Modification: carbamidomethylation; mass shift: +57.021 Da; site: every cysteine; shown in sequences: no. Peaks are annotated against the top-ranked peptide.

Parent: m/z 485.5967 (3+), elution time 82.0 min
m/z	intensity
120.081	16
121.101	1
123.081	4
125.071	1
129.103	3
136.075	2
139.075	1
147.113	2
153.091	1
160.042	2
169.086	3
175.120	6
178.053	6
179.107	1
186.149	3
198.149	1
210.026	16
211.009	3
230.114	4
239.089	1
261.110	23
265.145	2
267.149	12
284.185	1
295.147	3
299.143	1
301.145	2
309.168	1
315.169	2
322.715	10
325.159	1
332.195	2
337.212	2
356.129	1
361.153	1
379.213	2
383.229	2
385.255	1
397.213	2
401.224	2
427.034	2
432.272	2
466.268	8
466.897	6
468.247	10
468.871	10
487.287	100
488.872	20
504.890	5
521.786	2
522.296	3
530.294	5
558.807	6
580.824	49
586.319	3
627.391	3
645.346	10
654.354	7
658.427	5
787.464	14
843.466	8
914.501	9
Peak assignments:
175.120,y1 +R
322.715,y5++
466.268,y8++ +ATD
530.294,y9++ +Q
580.824,y10++ +T
654.354,y11++ +F
295.147,b2 +FF
401.224,y3-NH3
627.391,y5-NH3
843.466,y7-NH3
914.501,y8-NH3
521.786,y9-NH3++
645.346,y11-H2O++
267.149,a2
120.081,immonium F
Possible peptides:
1. FFTQATDIISRR: secure
Cleavages seen: 6 of 11
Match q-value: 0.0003
From protein: Photosystem I reaction center subunit VI, chloroplastic (PSAH, P13352)
Precursor neutral mass: 1453.768 Da

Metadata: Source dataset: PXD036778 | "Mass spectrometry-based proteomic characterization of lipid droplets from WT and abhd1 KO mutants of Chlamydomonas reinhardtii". Species: Chlamydomonas reinhardtii. Conditions of this sample: material: isolated lipid droplets; treatment: nitrogen starvation; genotype: abhd1-1 knockout. Cleaved with trypsin. MS/MS acquired on Q Exactive HF.